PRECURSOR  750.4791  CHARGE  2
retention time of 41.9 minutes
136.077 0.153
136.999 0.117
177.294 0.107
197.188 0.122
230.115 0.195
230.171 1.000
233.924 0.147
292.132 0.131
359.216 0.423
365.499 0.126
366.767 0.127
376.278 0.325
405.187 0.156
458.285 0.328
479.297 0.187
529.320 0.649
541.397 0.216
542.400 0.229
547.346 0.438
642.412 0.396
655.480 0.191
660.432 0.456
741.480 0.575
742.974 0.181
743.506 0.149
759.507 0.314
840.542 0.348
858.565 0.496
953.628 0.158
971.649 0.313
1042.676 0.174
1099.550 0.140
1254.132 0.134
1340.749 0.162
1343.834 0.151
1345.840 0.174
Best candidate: [TMT6plex]-EVAIVVLGNK[TMT6plex]
Posterior probability: 99%
Other candidates: n/a
Mods: a TMT 6/10/11-plex tag on the N-terminus and a TMT 6/10/11-plex tag on K10
Formula: C63[13C]8H124N14[15N]2O18
Theoretical neutral mass: 1498.9489 Da
Precursor mass error: -3.5 ppm
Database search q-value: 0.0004
Organism: Mus musculus
Residues the ladder does not order: G8-N9
Matched peaks:
136.077 0.153 = ?
136.999 0.117 = ?
177.294 0.107 = ?
197.188 0.122 = ?
230.115 0.195 = ?
230.171 1.000 = whole tag
233.924 0.147 = ?
292.132 0.131 = ?
359.216 0.423 = b1
365.499 0.126 = ?
366.767 0.127 = ?
376.278 0.325 = y1
405.187 0.156 = ?
458.285 0.328 = b2
479.297 0.187 = ?
529.320 0.649 = b3
541.397 0.216 = ?
542.400 0.229 = ?
547.346 0.438 = y3
642.412 0.396 = b4
655.480 0.191 = ?
660.432 0.456 = y4
741.480 0.575 = b5
742.974 0.181 = ?
743.506 0.149 = ?
759.507 0.314 = y5
840.542 0.348 = b6
858.565 0.496 = y6
953.628 0.158 = b7
971.649 0.313 = y7
1042.676 0.174 = y8
1099.550 0.140 = ?
1254.132 0.134 = ?
1340.749 0.162 = ?
1343.834 0.151 = ?
1345.840 0.174 = ?

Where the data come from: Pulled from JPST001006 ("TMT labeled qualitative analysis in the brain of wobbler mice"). Species sampled: Mus musculus. Conditions of this sample: material: brain; tmt mix: wobbler and wild type; fraction: 5. enzyme=trypsin. Run on Q Exactive.